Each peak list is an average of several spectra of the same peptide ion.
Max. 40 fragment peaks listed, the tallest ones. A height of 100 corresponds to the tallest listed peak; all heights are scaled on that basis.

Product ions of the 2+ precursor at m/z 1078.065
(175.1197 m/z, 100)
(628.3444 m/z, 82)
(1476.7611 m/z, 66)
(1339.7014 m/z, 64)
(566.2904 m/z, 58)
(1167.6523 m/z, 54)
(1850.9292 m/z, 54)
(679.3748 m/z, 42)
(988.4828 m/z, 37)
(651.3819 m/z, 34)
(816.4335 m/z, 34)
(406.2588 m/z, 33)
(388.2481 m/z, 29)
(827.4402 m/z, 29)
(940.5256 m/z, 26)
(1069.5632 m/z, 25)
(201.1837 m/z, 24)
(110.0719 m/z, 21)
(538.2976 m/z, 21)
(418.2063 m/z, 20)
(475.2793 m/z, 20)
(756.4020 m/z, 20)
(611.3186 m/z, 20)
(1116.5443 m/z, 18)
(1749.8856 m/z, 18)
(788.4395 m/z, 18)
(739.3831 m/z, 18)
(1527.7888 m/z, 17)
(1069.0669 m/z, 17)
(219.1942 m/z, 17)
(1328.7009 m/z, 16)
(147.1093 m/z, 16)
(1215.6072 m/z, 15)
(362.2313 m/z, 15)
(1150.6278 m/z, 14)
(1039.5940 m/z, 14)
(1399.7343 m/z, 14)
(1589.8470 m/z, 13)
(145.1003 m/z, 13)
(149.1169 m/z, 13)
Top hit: (+304.21)-TC(+57.02)IHGDQVLAQPLGADR
Match probability: 0.99
Runners-up: n/a
Modifications: an iTRAQ 8-plex tag on the N-terminus and carbamidomethylation on C2
Calculated mass: 2154.1158 Da
Cleavages seen: 12 of 16
Stretches of unproven order: G5-D6, P12-L13, G14-D16
Peaks accounted for: 175.1197 is y1+ | 628.3444 is y6+ | 1476.7611 is y14+ | 1339.7014 is y13+ | 566.2904 is b2+ | 1167.6523 is y11+ | 679.3748 is b3+ | 988.4828 is b6+ | 651.3819 is a3+ | 816.4335 is b4+ | 406.2588 is b1+ | 827.4402 is y8+ | 940.5256 is y9+ | 1069.5632 is prec-NH3++ | 110.0719 is Imm-H | 538.2976 is a2+ | 418.2063 is y4+ | 756.4020 is y7+ | 611.3186 is y6-NH3+ | 1116.5443 is b7+ | 1749.8856 is y16+ | 788.4395 is a4+ | 739.3831 is y7-NH3+ | 1527.7888 is b11+ | 1069.0669 is prec-H2O++ | 1328.7009 is b9+ | 1215.6072 is b8+ | 1150.6278 is y11-NH3+ | 1039.5940 is y10+ | 1399.7343 is b10+ | 1589.8470 is y15+

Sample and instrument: Organism(s): Escherichia coli. MS/MS fragmentation: HCD.